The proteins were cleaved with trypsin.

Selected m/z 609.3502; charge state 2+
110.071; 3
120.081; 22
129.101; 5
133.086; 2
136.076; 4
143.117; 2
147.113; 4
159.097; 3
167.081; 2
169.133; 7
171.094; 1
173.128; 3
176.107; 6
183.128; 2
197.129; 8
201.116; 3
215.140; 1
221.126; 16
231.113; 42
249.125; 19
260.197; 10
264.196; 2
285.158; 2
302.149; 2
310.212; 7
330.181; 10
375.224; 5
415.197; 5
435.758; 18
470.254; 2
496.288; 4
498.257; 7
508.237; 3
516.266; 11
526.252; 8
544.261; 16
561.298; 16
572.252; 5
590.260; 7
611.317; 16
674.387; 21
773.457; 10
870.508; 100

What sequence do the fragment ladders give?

A neutral mass of 1216.686 Da follows from the precursor at m/z 609.3502 with charge 2+.

y ladder, starting at 19.018 for water plus a proton, read from the C-terminus:
y1 147.113: +128.095 = K
y2 260.197: +113.084 = L/I
y3 375.224: +115.027 = D
y4 561.298: +186.074 = W
y5 674.387: +113.089 = L/I
y6 773.457: +99.070 = V
y7 870.508: +97.051 = P
Interval from the last y ion to the full peptide (MH+): 347.19 = an unassigned stretch

Reading, N- to C-terminus: (347.19 Da)PVLWDLK (unresolved stretches are given as masses). Leu and Ile weigh the same, so both are written L.

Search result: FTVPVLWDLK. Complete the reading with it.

- FTV: calculated 347.185, observed 347.19
The peptide's calculated mass is 1216.686 Da.

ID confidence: high, 99%
Peak assignments:
ion	m/z
Imm-F	120.081
y1-H2O	129.101
y1	147.113
int VP-CO	169.133
int VP	197.129
a2	221.126
b2-H2O	231.113
b2	249.125
y2	260.197
int PVL	310.212
b3-H2O	330.181
y3	375.224
int LWD	415.197
y7++	435.758
y4	561.298
int PVLWD	611.317
y5	674.387
y6	773.457
y7	870.508